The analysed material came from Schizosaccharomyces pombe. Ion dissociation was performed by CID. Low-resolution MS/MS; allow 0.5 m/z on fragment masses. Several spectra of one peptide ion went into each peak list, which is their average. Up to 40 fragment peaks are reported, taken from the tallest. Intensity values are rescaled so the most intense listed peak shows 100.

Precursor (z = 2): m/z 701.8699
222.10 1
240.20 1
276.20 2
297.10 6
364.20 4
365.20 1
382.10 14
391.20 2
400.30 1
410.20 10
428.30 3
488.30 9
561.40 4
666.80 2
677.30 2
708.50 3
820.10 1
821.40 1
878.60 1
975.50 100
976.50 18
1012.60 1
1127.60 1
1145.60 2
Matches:
1. EQGIPGIFGIDTR - secure
Modifications: none
Theoretical neutral mass: 1401.7252 Da
Share of listed intensity explained: 84%
Bond coverage: 6 of 12
Protein: Multifunctional protein ura1 (ura1, Q09794)
Protein positions: 169-181
Taxon: Schizosaccharomyces pombe
Peak identities:
| m/z | ion |
|---|---|
| 975.50 | y9 |
| 976.50 | y9 isotope |
| 410.20 | b4-H2O |
| 488.30 | y9++ |
| 297.10 | b3-H2O |
| 561.40 | y5 |
| 428.30 | b4 |
| 708.50 | y6 |
| 276.20 | y2 |
| 1145.60 | y11 |
| 677.30 | b7-H2O |
| 391.20 | y3 |
| 1012.60 | b10 |